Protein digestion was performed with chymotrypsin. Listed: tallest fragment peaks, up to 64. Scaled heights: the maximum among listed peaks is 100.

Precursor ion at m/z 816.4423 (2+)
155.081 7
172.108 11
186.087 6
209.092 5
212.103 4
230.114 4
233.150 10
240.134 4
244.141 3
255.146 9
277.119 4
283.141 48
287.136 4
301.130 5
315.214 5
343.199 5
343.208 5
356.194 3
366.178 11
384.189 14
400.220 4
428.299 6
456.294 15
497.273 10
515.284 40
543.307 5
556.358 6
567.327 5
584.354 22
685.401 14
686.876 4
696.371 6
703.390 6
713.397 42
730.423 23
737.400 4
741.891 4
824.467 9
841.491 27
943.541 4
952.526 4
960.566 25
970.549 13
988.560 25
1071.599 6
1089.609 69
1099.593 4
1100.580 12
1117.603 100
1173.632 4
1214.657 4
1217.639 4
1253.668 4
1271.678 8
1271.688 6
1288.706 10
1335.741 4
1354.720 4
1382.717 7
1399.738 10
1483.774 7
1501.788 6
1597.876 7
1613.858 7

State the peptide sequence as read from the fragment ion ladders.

The precursor m/z of 816.4423 at charge 2+ translates to a neutral mass of 1630.870 Da.

In the b series, reading runs from the N-terminus and begins at a proton (1.007):
b2 244.141: +243.134 = possibly D + K, or R + S
b3 343.208: +99.067 = V
b4 456.294: +113.086 = L/I
b5 584.354: +128.060 = Q
b6 713.397: +129.043 = E
b7 841.491: +128.094 = K
b8 988.560: +147.069 = F
b9 1117.603: +129.043 = E
b10 1214.657: +97.054 = P
b11 1271.678: +57.021 = G
b12 1399.738: +128.060 = Q
Mass difference, last b ion to MH+ minus H2O: 214.13 = possibly L/I + T

What the steps support is (243.134 Da)VLQEKFEPGQ(214.13 Da); they leave the rest open. Leu and Ile weigh the same, so both are written L.

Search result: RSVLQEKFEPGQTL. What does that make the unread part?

243.134 = RS (calculated 243.133)
214.13 = TL (calculated 214.132)
Its calculated mass is 1630.868 Da, and the precursor gives 1630.870.

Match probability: 99%
Peaks accounted for: b9 1117.603, a9 1089.609, internal-PGQ 283.141, b6 713.397, y5 515.284, b7 841.491, b8 988.560, a8 960.566, b5 584.354, b4 456.294, a6 685.401, internal-PGQT 384.189, b8-H2O 970.549, b9-NH3 1100.580, b12 1399.738, y2 233.150, y5-H2O 497.273, b7-NH3 824.467, b11 1271.678, b12-NH3 1382.717, internal-PG 155.081, internal-GQ 186.087, a4 428.299, a5 556.358, b6-NH3 696.371, y3-H2O 343.199, a3 315.214, b5-NH3 567.327, b3 343.208, b9-H2O 1099.593, b11-H2O 1253.668, internal-QT-H2O 212.103, y4-H2O 400.220, b10 1214.657, internal-FE 277.119, b13-H2O²⁺ 741.891, internal-QT 230.114, internal-GQT 287.136, b2 244.141